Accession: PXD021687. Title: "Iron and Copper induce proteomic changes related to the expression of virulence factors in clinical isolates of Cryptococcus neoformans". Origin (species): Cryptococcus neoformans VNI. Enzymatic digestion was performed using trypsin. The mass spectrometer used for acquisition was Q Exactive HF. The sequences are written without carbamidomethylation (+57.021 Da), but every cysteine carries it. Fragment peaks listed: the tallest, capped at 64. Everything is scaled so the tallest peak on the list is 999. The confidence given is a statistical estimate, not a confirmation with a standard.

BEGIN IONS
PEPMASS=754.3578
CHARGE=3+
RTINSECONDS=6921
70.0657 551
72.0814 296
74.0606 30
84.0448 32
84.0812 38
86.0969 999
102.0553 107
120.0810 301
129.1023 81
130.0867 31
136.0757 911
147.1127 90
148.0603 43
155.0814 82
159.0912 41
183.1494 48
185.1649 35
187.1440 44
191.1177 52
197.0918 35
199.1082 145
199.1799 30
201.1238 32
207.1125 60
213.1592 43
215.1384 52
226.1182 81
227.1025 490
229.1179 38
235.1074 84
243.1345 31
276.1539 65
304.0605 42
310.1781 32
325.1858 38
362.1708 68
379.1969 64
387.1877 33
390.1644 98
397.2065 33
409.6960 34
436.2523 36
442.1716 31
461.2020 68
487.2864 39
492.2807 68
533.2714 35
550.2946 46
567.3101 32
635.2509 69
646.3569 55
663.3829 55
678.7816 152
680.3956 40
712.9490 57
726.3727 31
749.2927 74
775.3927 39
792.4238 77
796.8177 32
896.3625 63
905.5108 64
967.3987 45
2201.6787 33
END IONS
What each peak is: 147.11 y1, 74.06 y1^2, 276.15 y2, 635.25 y5, 749.29 y6, 896.36 y7, 967.40 y8, 678.78 y11^2, 155.08 b2, 226.12 b3, 436.25 b5, 550.29 b6, 663.38 b7, 792.42 b8, 905.51 b9, 129.10 y1-H2O, 130.09 y1-NH3, 387.19 y3-H2O, 533.27 b6-NH3, 646.36 b7-NH3, 775.39 b8-NH3, 199.11 int. PE-CO, 207.11 int. YA-CO, 215.14 int. LE-CO, 227.10 int. PE, 235.11 int. YA, 243.13 int. LE, 325.19 int. PLN, 390.16 int. PEY, 461.20 int. PEYA, 567.31 int. PLNLE, 680.40 int. PLNLEI, 70.07 imm. P, 84.04 imm. E-H2O, 84.08 imm. K-NH3, 86.10 imm. L/I, 102.06 imm. E, 120.08 imm. F, 136.08 imm. Y
Peptide call: GPAPLNLEIPEYAFNDDEEK 99%
Modifications: none
Calculated monoisotopic mass: 2260.0536 Da
Share of listed intensity explained: 81%
Backbone bonds with an ion: 13 of 19
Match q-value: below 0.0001
Protein: Cytochrome b-c1 complex subunit Rieske, mitochondrial (CNAG_02315, J9VM14)
Protein positions: 256-275
Species: Cryptococcus neoformans
Precursor neutral mass: 2260.052 Da